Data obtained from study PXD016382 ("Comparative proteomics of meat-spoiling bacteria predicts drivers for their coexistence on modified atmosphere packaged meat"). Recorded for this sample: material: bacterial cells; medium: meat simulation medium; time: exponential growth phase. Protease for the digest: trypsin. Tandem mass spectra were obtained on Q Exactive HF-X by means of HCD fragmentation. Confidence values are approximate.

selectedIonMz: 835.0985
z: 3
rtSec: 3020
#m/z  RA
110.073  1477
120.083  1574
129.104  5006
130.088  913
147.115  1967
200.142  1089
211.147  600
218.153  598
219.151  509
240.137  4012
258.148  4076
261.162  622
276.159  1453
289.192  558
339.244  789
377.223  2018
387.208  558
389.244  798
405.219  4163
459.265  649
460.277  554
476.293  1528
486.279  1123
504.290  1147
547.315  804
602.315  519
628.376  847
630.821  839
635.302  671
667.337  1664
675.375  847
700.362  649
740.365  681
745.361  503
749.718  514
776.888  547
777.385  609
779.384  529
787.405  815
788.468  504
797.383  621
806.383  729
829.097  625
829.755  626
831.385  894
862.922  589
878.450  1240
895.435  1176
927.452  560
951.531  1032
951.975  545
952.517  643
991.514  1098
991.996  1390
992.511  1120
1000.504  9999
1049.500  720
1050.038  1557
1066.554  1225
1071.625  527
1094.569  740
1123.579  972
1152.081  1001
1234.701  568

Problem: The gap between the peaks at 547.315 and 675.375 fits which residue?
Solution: They sit 128.060 apart, and that matches glutamine (Q) (residue mass 128.059).

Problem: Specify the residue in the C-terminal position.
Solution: Lysine, written K.

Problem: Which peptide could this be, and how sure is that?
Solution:
1. GSLFVPLKGDNDGHDYIQSAIEK - very strong

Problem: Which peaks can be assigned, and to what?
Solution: {"110.07": "imm. H", "120.08": "imm. F", "129.10": "y1-H2O", "130.09": "y1-NH3", "147.12": "y1", "211.15": "internal PL", "240.14": "b3-H2O", "258.15": "b3", "261.16": "internal LF", "276.16": "y2", "339.24": "internal PLK", "377.22": "a4", "387.21": "b4-H2O", "389.24": "y3", "405.22": "b4", "460.28": "y4", "476.29": "a5", "486.28": "b5-H2O", "504.29": "b5", "547.32": "y5", "602.32": "y10 2+", "630.82": "y11 2+", "675.38": "y6", "745.36": "y13 2+", "776.89": "b15 2+", "777.39": "b15 2+ iso1", "788.47": "y7", "829.10": "prec-H2O 3+", "831.39": "y15 2+", "895.44": "y16 2+", "951.53": "y8", "951.98": "y17 2+", "992.00": "y18-NH3 2+", "1000.50": "y18 2+", "1049.50": "b20-NH3 2+", "1050.04": "y19 2+", "1066.55": "y9", "1123.58": "y20 2+"}

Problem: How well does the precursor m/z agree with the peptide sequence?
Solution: theoretical_mz=835.0870; error=+13.8 ppm.

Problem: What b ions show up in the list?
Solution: b3, b4, b5 and b15.

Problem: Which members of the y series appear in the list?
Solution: y1, y2, y3, y4, y5, y6, y7, y8, y9, y10, y11, y13, y15, y16, y17, y18, y19 and y20.